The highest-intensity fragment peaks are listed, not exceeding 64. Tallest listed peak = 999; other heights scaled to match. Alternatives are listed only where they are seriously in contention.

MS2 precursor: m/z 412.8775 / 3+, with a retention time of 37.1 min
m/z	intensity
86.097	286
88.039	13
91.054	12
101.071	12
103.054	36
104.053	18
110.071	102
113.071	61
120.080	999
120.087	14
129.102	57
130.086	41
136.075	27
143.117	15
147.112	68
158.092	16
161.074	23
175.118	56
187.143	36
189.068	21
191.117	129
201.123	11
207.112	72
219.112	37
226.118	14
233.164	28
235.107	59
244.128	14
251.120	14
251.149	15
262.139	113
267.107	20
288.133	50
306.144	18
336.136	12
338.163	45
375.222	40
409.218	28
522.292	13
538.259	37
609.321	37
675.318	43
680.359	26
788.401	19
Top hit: LGMFLHEYAR
Conf.: highly likely, 85%
Other candidates: none of these, less likely, 15%
PTMs: none
Formula: C57H85N15O14S
Theoretical neutral mass: 1235.6121 Da
Error: -1.2 ppm
Share of listed intensity explained: 68%
Bonds covered: 5 of 9
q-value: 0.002
Source protein: Albumin (ALB, A0A6I9IHM8)
Specificity: one end was not made by the enzyme
Fragment annotation:
120.08: immonium F
86.10: immonium L/I
110.07: immonium H
207.11: internal-YA-CO
235.11: internal-YA
175.12: y1
338.16: y5 2+
675.32: y5
538.26: y4
409.22: y3
136.08: immonium Y
161.07: internal-GM-CO
189.07: internal-GM
267.11: internal-HE
788.40: y6
104.05: immonium M
158.09: y1-NH3
251.15: internal-LH
143.12: a2
336.14: internal-GMF

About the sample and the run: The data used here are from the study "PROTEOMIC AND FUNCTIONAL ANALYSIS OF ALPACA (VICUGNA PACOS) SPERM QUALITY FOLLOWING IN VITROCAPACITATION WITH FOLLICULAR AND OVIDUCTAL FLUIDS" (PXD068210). The sample originates from Vicugna pacos. Experimental condition: material: follicular fluid; time: preovulatory (7-9 mm follicles). Digestion: trypsin. Acquired on Q Exactive with HCD.